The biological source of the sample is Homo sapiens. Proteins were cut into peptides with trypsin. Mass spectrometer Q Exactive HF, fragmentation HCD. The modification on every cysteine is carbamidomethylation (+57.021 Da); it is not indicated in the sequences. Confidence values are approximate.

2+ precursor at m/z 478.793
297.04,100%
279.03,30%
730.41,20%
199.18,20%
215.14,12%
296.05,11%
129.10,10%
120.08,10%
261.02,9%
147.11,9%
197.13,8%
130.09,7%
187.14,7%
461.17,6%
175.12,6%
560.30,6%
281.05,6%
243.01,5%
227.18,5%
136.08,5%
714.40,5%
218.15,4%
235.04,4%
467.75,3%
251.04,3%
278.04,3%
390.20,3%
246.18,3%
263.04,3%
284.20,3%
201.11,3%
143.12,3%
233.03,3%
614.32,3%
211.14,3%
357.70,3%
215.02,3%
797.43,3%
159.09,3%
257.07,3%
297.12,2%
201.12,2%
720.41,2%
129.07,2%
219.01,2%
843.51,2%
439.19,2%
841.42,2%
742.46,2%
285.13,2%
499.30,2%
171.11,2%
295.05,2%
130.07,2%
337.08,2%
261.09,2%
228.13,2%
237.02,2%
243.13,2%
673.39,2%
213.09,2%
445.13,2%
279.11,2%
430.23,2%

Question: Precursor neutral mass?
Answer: M = (m/z − 1.00728) × 2 = 955.571 Da.

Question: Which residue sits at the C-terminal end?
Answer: Lysine, i.e. K.

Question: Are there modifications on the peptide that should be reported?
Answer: No, none to report.

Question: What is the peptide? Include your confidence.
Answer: LIGLGLGDAK
Posterior probability: 0.99
Other contenders: none

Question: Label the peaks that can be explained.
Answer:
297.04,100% ?
279.03,30% ?
730.41,20% y8
199.18,20% a2
215.14,12% ?
296.05,11% ?
129.10,10% y1-H2O
120.08,10% ?
261.02,9% ?
147.11,9% y1
197.13,8% ?
130.09,7% y1-NH3
187.14,7% ?
461.17,6% ?
175.12,6% ?
560.30,6% y6
281.05,6% ?
243.01,5% ?
227.18,5% b2
136.08,5% ?
714.40,5% ?
218.15,4% y2
235.04,4% ?
467.75,3% ?
251.04,3% ?
278.04,3% ?
390.20,3% y4
246.18,3% ?
263.04,3% ?
284.20,3% b3
201.11,3% ?
143.12,3% ?
233.03,3% ?
614.32,3% ?
211.14,3% ?
357.70,3% ?
215.02,3% ?
797.43,3% ?
159.09,3% ?
257.07,3% ?
297.12,2% ?
201.12,2% y2-NH3
720.41,2% ?
129.07,2% ?
219.01,2% ?
843.51,2% ?
439.19,2% ?
841.42,2% ?
742.46,2% ?
285.13,2% ?
499.30,2% ?
171.11,2% ?
295.05,2% ?
130.07,2% ?
337.08,2% ?
261.09,2% ?
228.13,2% int GLG
237.02,2% ?
243.13,2% ?
673.39,2% y7
213.09,2% ?
445.13,2% ?
279.11,2% ?
430.23,2% ?

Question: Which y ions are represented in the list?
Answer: y1, y2, y4, y6, y7 and y8.

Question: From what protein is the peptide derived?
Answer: Diphthine methyl ester synthase (DPH5, Q9H2P9), residues 4 to 13.

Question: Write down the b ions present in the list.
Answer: b2 and b3.

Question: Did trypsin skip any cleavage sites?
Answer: It has none.